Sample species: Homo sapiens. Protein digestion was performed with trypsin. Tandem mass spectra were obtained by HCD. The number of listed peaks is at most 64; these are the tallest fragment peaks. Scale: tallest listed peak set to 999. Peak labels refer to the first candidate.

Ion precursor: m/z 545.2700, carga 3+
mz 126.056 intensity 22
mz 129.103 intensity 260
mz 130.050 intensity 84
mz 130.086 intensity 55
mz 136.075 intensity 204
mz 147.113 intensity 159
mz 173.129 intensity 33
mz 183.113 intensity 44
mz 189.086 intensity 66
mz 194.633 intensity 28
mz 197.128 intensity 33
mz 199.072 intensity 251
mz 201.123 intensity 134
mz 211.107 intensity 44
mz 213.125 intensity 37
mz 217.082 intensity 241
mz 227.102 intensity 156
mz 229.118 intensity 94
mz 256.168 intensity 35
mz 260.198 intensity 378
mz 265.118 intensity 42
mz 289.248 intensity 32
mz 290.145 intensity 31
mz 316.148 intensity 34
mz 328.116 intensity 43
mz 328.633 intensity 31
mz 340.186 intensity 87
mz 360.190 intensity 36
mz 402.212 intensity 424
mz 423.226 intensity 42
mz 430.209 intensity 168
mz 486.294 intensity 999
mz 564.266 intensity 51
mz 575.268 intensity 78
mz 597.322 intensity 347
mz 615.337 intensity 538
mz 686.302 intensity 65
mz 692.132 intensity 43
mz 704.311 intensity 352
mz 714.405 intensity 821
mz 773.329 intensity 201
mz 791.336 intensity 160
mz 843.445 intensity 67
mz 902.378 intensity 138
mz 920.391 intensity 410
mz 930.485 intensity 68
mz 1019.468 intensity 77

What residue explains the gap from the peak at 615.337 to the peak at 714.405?
The residue mass of valine (V) is 99.068, which matches the gap of 99.068.

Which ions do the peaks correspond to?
[(129.103, "y1-H2O"), (130.086, "y1-NH3"), (147.113, "y1"), (189.086, "int(ES-CO)"), (199.072, "int(ES-H2O)"), (201.123, "int(Q[Deamidated]V-CO)"), (213.125, "b2-NH3"), (217.082, "int(ES)"), (227.102, "int(EP)"), (229.118, "int(Q[Deamidated]V)"), (260.198, "y2"), (340.186, "int(PEI)"), (486.294, "y4"), (575.268, "b5"), (597.322, "y5-H2O"), (615.337, "y5"), (686.302, "b6-H2O"), (704.311, "b6"), (714.405, "y6"), (773.329, "b7-H2O"), (843.445, "y7"), (902.378, "b8-H2O"), (920.391, "b8"), (930.485, "y8")]

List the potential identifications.
KTEESESQ[Deamidated]VEPEIK
Certainty: 90%
Also possible: nothing close

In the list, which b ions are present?
b5, b6 and b8.